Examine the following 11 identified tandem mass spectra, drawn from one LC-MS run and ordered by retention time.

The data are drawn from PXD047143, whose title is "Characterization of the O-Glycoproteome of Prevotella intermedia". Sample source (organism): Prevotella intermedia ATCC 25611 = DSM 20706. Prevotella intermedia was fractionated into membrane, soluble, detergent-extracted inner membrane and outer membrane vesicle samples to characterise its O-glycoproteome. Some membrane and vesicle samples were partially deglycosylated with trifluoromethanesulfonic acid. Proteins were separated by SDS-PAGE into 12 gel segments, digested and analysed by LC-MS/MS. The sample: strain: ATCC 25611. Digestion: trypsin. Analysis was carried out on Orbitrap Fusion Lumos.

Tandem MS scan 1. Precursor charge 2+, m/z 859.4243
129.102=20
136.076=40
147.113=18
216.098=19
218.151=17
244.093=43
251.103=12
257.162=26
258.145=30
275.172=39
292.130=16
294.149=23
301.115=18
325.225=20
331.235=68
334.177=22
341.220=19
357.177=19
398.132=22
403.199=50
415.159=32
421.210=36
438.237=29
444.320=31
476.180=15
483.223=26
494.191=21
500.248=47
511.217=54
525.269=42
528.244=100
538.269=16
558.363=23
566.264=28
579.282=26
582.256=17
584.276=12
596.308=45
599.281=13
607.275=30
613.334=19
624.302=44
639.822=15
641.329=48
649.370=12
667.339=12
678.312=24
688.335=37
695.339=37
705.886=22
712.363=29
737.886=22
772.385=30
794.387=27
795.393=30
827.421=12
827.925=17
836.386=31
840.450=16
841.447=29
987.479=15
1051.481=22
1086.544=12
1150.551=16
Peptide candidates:
1. NEPVKVNTPGSVSDM[Oxidation]K (very likely, 90%)
Calculated monoisotopic mass: 1716.8353 Da | Neutral mass: 1716.834 Da
What each peak is:
mz,ion
244.093,b2
836.386,y8
772.385,y8-64
294.149,y2
705.886,y14-64^2
737.886,y14^2
1051.481,y10
129.102,y1-18
216.098,a2
147.113,y1
1150.551,y11
987.479,y10-64
639.822,y12^2
649.370,b6-18
1086.544,y11-64

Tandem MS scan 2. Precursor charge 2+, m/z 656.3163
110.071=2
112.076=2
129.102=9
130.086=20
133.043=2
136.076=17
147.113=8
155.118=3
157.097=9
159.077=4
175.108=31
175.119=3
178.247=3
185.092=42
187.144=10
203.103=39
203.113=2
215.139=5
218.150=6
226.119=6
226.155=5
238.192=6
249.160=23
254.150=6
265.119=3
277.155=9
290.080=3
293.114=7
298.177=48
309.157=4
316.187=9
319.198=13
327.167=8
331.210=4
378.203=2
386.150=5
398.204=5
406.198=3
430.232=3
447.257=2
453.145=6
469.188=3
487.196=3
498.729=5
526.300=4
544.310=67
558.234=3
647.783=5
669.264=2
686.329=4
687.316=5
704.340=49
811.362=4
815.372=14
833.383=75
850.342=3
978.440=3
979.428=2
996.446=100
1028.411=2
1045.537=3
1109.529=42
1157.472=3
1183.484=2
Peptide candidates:
1. TTLYEC[Carbamidomethyl]PQTAK (near certain, 99%)
Calculated monoisotopic mass: 1310.6177 Da | Neutral mass: 1310.618 Da
What each peak is:
mz,ion
996.446,y8
833.383,y7
544.310,y5
704.340,y6
298.177,b3-18
1109.529,y9
185.092,b2-18
203.103,b2
175.108,a2
249.160,internal LY-28
130.086,y1-17
136.076,imm(Y)
815.372,y7-18
319.198,y3
187.144,internal TL-28
129.102,y1-18
277.155,internal LY
316.187,b3
147.113,y1
327.167,internal PQT
293.114,internal YE
453.145,internal YEC[Carbamidomethyl]
226.119,internal PQ
218.150,y2
215.139,internal TL
386.150,internal C[Carbamidomethyl]PQ
687.316,y6-17
398.204,internal PQTA
498.729,y8^2
526.300,y5-18
686.329,y6-18
309.157,internal PQT-18
487.196,internal C[Carbamidomethyl]PQT
406.198,internal LYE
978.440,y8-18
265.119,internal YE-28
290.080,internal EC[Carbamidomethyl]
430.232,y4-17
133.043,imm(C(cam))
979.428,y8-17
378.203,internal TLY
447.257,y4

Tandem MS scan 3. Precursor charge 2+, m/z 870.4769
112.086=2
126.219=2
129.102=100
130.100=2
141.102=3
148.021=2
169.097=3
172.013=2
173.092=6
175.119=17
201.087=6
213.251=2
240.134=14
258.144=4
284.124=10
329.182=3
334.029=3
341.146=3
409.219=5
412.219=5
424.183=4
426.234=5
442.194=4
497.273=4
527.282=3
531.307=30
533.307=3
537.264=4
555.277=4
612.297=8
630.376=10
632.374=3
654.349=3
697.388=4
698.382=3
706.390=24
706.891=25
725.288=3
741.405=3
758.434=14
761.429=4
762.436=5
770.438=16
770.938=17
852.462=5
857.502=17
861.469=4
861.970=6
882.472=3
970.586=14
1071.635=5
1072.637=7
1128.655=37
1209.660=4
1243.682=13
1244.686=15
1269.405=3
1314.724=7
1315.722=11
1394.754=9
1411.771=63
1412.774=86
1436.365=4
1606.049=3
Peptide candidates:
1. AEKPADGTLVQVPMKR (near certain, 99%)
Calculated monoisotopic mass: 1738.9400 Da | Neutral mass: 1738.939 Da
What each peak is:
mz,ion
1412.774,y13 iso1
1411.771,y13
1128.655,y10
531.307,y4
706.891,y13^2 iso1
706.390,y13^2
857.502,y7
175.119,y1
770.938,y14^2 iso1
770.438,y14^2
1244.686,y11 iso1
758.434,y6
240.134,internal EK-18
970.586,y8
1243.682,y11
1315.722,y12 iso1
284.124,internal PAD
630.376,y5
1394.754,y13-17
612.297,b6
1314.724,y12
201.087,b2
173.092,a2
861.970,p-17^2
1071.635,y9
426.234,b4
412.219,internal KPAD
442.194,internal PADGT
497.273,b5
697.388,y13-18^2
761.429,y14-18^2
555.277,internal PADGTL
258.144,internal EK
861.469,p-18^2
329.182,b3
741.405,y6-17
141.102,internal PA-28
341.146,internal PADG
169.097,internal PA
112.086,imm(R-17)

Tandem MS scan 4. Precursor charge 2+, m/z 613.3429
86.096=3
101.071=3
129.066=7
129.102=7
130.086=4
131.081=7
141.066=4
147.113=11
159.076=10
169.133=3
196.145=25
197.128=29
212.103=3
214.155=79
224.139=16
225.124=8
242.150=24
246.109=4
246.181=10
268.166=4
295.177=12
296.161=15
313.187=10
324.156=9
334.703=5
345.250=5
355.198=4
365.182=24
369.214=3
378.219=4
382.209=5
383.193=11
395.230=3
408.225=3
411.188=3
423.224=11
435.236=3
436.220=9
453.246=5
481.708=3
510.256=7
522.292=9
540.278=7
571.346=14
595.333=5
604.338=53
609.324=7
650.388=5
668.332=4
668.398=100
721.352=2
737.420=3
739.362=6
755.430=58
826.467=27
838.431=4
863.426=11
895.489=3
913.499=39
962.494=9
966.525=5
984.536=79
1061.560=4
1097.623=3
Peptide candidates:
1. QIASASPPEVVK (near certain, 99%)
Calculated monoisotopic mass: 1224.6714 Da | Neutral mass: 1224.671 Da
What each peak is:
mz,ion
668.398,y6
984.536,y10
214.155,a2
755.430,y7
604.338,p-18^2
913.499,y9
826.467,y8
242.150,b2
224.139,b2-18
296.161,b3-17
571.346,y5
295.177,b3-18
147.113,y1
383.193,b4-17
423.224,internal PPEV
863.426,b9-18
313.187,b3
159.076,internal AS
246.181,y2
962.494,b10-18
522.292,internal PPEVV
324.156,internal PPE
225.124,b2-17
131.081,internal AS-28
540.278,b6-18
129.102,y1-18
334.703,y6^2
382.209,b4-18
453.246,b5-18
345.250,y3
966.525,y10-18
650.388,y6-18
1061.560,b11-18
141.066,internal AS-18
246.109,internal SAS
130.086,y1-17
378.219,y7^2
101.071,a1
369.214,y7-18^2
1097.623,y11
411.188,internal SPPE
895.489,y9-18
86.096,imm(L/I)
737.420,y7-18

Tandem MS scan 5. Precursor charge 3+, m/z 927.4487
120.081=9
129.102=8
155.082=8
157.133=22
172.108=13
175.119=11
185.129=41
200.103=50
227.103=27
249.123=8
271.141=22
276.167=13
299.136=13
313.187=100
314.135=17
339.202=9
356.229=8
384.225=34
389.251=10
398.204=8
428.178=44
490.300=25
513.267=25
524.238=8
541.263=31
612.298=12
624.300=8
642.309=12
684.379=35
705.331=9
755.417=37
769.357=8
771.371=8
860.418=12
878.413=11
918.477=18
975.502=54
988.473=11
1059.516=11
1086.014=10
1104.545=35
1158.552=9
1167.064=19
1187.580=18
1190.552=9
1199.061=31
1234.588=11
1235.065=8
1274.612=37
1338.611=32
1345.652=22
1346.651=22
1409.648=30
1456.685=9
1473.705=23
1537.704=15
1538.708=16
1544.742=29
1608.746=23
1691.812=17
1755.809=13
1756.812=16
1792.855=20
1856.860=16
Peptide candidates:
1. IAQAPESNITFAQASM[Oxidation]EGYAGHTLTR (near certain, 99%)
Calculated monoisotopic mass: 2779.3235 Da | Neutral mass: 2779.324 Da
What each peak is:
mz,ion
313.187,b3
975.502,y9
200.103,internal AQ
428.178,internal PESN
185.129,b2
1274.612,y12-64
755.417,y7
1104.545,y10
684.379,y6
384.225,b4
1338.611,y12
541.263,internal PESNI
1199.061,y22^2
1409.648,y13
1544.742,y15-64
227.103,internal PE
490.300,y4
1608.746,y15
1473.705,y14-64
157.133,a2
1346.651,y13-64 iso1
271.141,internal AQA
1345.652,y13-64
1792.855,y17-64
1167.064,y22-64^2
1187.580,y11-64
918.477,y8
314.135,internal PES
1691.812,y16-64
1856.860,y17
1756.812,y16 iso1
1538.708,y14 iso1
1537.704,y14
276.167,y2
172.108,internal AQ-28
1755.809,y16
642.309,internal PESNIT
175.119,y1
1234.588,y23^2
878.413,y16^2
1086.014,y20^2
389.251,y3
120.081,imm(F)
705.331,y13^2
1190.552,y22-17^2
249.123,internal TF
769.357,y14^2
356.229,a4

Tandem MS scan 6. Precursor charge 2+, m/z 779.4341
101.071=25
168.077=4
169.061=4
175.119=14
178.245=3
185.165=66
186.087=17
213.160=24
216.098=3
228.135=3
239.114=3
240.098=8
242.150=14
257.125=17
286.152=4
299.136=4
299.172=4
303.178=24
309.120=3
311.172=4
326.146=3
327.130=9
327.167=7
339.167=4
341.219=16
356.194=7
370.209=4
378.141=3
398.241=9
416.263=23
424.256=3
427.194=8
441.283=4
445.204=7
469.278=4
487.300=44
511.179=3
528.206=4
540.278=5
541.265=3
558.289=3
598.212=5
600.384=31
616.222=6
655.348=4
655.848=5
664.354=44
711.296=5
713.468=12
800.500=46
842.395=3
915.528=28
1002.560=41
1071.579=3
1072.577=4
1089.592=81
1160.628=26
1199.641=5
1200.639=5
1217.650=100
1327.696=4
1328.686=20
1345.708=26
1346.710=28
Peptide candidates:
1. VIQGASSDSLLAIQR (near certain, 99%)
Calculated monoisotopic mass: 1556.8522 Da | Neutral mass: 1556.854 Da
What each peak is:
mz,ion
1217.650,y12
1089.592,y10
185.165,a2
800.500,y7
487.300,y4
664.354,y13-18^2
1002.560,y9
600.384,y5
915.528,y8
1346.710,y13 iso1
1345.708,y13
1160.628,y11
101.071,imm(Q)
213.160,b2
303.178,y2
416.263,y3
1328.686,y13-17
257.125,internal QGA
186.087,internal QG
341.219,b3
175.119,y1
242.150,internal IQ
713.468,y6
398.241,b4
1200.639,y12-18 iso1
1199.641,y12-18
469.278,b5
299.172,internal IQG
441.283,a5
286.152,y2-17
1072.577,b11 iso1
1327.696,y13-18
370.209,internal IQGA
1071.579,b11
216.098,internal GAS

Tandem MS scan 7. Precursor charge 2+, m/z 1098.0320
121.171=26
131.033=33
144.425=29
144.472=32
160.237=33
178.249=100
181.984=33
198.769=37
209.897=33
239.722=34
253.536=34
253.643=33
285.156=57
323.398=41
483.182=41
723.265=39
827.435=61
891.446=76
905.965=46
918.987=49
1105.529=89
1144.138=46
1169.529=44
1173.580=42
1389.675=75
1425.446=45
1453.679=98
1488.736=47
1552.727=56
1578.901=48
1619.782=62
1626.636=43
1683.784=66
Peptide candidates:
1. GNLQVMVGNLYDAPGM[Oxidation]ESKR (very likely, 90%)
Calculated monoisotopic mass: 2194.0511 Da | Neutral mass: 2194.049 Da
What each peak is:
mz,ion
1453.679,y13
1105.529,y10-64
891.446,y8
1389.675,y13-64
1683.784,y15
1619.782,y15-64
827.435,y8-64
285.156,b3
1552.727,y14
1169.529,y10

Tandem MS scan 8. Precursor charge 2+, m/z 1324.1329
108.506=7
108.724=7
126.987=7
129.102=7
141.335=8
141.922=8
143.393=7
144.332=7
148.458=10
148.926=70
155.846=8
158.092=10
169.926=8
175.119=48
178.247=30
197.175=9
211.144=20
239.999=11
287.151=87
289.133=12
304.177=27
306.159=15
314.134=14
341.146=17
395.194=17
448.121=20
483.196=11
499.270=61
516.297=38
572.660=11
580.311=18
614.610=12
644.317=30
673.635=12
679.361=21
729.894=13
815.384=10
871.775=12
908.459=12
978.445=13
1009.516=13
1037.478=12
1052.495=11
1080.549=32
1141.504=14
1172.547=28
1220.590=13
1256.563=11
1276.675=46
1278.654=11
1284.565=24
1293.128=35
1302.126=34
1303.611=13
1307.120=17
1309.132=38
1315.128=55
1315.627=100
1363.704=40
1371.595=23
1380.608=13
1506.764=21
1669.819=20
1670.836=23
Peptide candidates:
1. FRPNEGNYYESPIATASAYPLMR (near certain, 99%)
Calculated monoisotopic mass: 2646.2537 Da | Protein match: RagB/SusD family nutrient uptake outer membrane protein (CLI71_09520, A0A2A6ECQ6) | Taxon: Prevotella intermedia | Neutral mass: 2646.251 Da
What each peak is:
mz,ion
1315.627,p-17^2
287.151,b2-17
499.270,y4-17
1315.128,p-18^2
175.119,y1
516.297,y4
1080.549,y10
644.317,b5
1172.547,y21^2
304.177,b2
1670.836,y15 iso1
1506.764,y14
679.361,y5
1669.819,y15
211.144,internal PI
341.146,internal PNE
306.159,y2
314.134,internal ESP
1141.504,b9
978.445,b8
1009.516,y9
289.133,y2-17
908.459,y8
815.384,b7
158.092,y1-17

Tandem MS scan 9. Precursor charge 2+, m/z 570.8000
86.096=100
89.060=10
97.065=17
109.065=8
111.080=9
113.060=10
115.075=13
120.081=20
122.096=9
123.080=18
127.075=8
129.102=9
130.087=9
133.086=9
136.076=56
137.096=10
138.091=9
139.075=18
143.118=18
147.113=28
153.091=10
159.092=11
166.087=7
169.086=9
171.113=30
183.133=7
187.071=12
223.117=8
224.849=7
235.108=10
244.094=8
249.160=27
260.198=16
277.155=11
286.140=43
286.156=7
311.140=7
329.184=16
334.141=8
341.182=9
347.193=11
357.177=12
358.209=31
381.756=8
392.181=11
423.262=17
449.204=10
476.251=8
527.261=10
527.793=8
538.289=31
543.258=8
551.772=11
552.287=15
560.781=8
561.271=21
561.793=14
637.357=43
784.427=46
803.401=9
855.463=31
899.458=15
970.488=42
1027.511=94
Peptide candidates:
1. LGDAFVDYLK (near certain, 99%)
Calculated monoisotopic mass: 1139.5863 Da | Neutral mass: 1139.585 Da
What each peak is:
mz,ion
86.096,imm(L/I)
1027.511,y9
136.076,imm(Y)
784.427,y6
286.140,b3
637.357,y5
970.488,y8
855.463,y7
538.289,y4
171.113,b2
147.113,y1
249.160,internal YL-28
120.081,imm(F)
143.118,a2
423.262,y3
329.184,a4
260.198,y2
561.793,p-18^2
357.177,b4
187.071,internal DA
277.155,internal YL
392.181,internal DYL
130.087,y1-17
129.102,y1-18
244.094,internal GDA
334.141,internal DAF

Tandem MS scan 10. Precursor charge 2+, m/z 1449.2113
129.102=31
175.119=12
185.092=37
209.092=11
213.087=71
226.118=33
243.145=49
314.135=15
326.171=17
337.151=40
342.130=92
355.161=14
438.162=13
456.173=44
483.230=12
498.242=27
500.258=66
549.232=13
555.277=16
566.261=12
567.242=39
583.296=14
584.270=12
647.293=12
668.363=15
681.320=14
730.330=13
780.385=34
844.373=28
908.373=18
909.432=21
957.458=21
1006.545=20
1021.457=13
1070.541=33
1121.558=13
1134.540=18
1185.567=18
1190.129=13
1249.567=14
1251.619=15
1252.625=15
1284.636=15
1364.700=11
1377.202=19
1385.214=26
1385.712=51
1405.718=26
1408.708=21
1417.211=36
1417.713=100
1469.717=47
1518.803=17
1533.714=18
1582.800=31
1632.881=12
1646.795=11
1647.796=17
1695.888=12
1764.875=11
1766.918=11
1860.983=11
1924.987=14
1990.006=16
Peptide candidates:
1. DAENKPVEGTPILGQVDILNM[Oxidation]M[Oxidation]PNNR (very likely, 90%)
Calculated monoisotopic mass: 2896.4059 Da | Protein match: Peptidase (CUB97_05920, A0A2M8M9C2) | Taxon: Prevotella intermedia | Neutral mass: 2896.408 Da
What each peak is:
mz,ion
1417.713,p-64^2 iso1
500.258,y4
1469.717,y13-64
1417.211,p-64^2
1070.541,y9-64
1582.800,y14-64
844.373,y7-64
957.458,y8-64
1134.540,y9
1185.567,y10-64
1533.714,y13
908.373,y7
1647.796,y14 iso1
1252.625,b12 iso1
1284.636,y11-64
1251.619,b12
1249.567,y10
583.296,y5-64
730.330,y6-64
1021.457,y8
647.293,y5
483.230,y4-17
1695.888,y15-64
175.119,y1
1646.795,y14
1364.700,b13

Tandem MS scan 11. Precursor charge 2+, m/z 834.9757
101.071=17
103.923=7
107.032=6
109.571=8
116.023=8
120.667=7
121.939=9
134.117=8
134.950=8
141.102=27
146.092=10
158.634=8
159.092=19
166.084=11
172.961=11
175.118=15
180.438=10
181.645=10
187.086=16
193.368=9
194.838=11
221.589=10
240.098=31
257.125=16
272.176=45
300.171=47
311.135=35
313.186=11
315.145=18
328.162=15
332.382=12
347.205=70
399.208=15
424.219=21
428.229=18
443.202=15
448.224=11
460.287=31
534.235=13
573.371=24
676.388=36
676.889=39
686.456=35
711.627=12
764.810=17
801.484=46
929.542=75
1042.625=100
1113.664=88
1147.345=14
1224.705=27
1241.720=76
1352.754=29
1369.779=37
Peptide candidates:
1. LWQQALQDILIATR (near certain, 99%)
Calculated monoisotopic mass: 1667.9359 Da | Protein match: Serine protease (CTM53_09020, A0AAJ3RP57) | Taxon: Prevotella intermedia | Neutral mass: 1667.937 Da
What each peak is:
mz,ion
1042.625,y9
1113.664,y10
1241.720,y11
929.542,y8
347.205,y3
300.171,b2
801.484,y7
272.176,a2
676.889,y12-18^2 iso1
1369.779,y12
676.388,y12-18^2
686.456,y6
460.287,y4
1352.754,y12-17
1224.705,y11-17
573.371,y5
159.092,imm(W)
428.229,b3
315.145,internal WQ
101.071,imm(Q)
257.125,internal QQ
175.118,y1
328.162,internal QQA
443.202,internal WQQ
313.186,internal QAL